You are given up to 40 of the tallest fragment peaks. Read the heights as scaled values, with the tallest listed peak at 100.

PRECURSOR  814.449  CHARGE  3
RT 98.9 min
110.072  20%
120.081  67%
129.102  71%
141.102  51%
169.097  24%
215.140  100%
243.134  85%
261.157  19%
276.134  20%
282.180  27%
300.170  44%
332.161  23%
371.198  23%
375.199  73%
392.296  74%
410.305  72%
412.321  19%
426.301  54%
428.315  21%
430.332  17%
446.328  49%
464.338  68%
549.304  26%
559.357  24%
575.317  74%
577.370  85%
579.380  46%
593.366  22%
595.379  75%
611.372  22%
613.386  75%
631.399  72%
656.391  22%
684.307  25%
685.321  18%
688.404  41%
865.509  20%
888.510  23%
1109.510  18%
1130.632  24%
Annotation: 120.081 is imm(F), 129.102 is y1-H2O, 215.140 is a2, 243.134 is b2, 261.157 is y2, 282.180 is int(PAI), 375.199 is y3, 575.317 is y5, 593.366 is int(PTPAIL), 688.404 is y6, 888.510 is y8, 1130.632 is y10
Peptide: ELEFQKGPTPAILESLISINNK
Match confidence: fairly confident
Share of listed intensity explained: 36%; Source protein: Serine/threonine-protein kinase mTOR (MTOR, P42345); Taxon: Homo sapiens

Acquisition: Taxon: Homo sapiens. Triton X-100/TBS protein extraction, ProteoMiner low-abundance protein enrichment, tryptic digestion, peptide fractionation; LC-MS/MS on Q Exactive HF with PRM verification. Sample conditions: material: colon tissue; method: LC-MS/MS, Q Exactive HF. Proteins were subjected to digestion with trypsin. The experiment used HCD for fragmentation.